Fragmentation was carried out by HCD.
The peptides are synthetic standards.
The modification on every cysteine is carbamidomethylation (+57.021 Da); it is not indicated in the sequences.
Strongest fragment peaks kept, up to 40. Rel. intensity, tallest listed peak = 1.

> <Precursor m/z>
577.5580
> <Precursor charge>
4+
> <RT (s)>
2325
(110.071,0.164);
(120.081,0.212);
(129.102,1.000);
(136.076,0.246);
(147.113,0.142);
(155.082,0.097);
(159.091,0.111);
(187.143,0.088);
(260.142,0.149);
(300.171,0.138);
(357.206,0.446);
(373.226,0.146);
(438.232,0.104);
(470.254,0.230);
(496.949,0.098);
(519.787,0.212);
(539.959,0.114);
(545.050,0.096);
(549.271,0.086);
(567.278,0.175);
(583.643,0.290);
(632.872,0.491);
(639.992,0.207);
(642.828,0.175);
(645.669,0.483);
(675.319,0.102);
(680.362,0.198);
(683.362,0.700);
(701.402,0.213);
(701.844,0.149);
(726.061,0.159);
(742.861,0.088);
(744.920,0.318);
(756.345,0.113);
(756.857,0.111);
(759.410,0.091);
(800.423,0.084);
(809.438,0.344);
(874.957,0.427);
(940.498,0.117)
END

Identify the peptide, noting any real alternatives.
MKLWMESHLIVPETRPSPR (confidence 99%)

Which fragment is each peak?
y6++ = 357.206, y8++ = 470.254, y9++ = 519.787, y11++ = 632.872, y12++ = 701.402, y13++ = 744.920, y13+++ = 496.949, y14++ = 809.438, y14+++ = 539.959, y15++ = 874.957, y15+++ = 583.643, y16+++ = 645.669, y17+++ = 683.362, y18+++ = 726.061, b2 = 260.142, b3 = 373.226, internal LW = 300.171, imm H = 110.071, imm W = 159.091

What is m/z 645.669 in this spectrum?
The peak at m/z 645.669 is y16+++: the last 16 residues (WMESHLIVPETRPSPR), charge 3+.

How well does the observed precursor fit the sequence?
The error is +0.1 ppm, given a calculated m/z of 577.5580.